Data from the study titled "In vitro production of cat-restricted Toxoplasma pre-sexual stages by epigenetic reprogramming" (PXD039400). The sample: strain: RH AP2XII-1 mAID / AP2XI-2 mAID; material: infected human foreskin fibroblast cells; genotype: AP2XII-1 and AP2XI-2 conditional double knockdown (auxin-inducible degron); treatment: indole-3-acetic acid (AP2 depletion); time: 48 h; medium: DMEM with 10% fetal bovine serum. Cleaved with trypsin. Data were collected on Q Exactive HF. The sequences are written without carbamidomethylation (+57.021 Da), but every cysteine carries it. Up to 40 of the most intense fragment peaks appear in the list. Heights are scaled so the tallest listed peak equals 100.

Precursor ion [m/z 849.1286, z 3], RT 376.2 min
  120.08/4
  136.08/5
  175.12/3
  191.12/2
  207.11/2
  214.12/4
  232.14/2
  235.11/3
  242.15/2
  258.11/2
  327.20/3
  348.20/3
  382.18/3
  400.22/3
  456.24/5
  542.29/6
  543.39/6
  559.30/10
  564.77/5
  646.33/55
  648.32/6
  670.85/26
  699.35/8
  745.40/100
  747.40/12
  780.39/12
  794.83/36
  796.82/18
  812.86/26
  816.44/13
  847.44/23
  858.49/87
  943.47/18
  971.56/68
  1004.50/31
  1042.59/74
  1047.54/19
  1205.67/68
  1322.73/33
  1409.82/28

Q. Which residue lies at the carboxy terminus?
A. Arginine, written R.

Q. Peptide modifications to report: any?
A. None to report.

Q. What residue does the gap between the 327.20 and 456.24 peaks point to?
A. Difference 129.04, in line with glutamate (E) (residue mass 129.04).

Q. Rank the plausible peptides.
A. VNLEGGLATADSVIYALIVSNNVGR
Confidence in the match: very strong

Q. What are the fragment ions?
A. y1 175.12 | y2 232.14 | y5 559.30 | y6 646.33 | y7 745.40 | y8 858.49 | y9 971.56 | y10 1042.59 | y11 1205.67 | b2 214.12 | b3 327.20 | b4 456.24 | int YA-CO 207.11 | int YA 235.11 | int GLA 242.15 | int IYA 348.20 | Imm-Y 136.08

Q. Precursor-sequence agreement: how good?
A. Error +3.6 ppm vs. calculated m/z 849.1255.

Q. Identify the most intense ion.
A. m/z 745.40 is labelled y7, which refers to the last 7 residues (VSNNVGR), charge 1+.

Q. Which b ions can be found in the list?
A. b2, b3 and b4.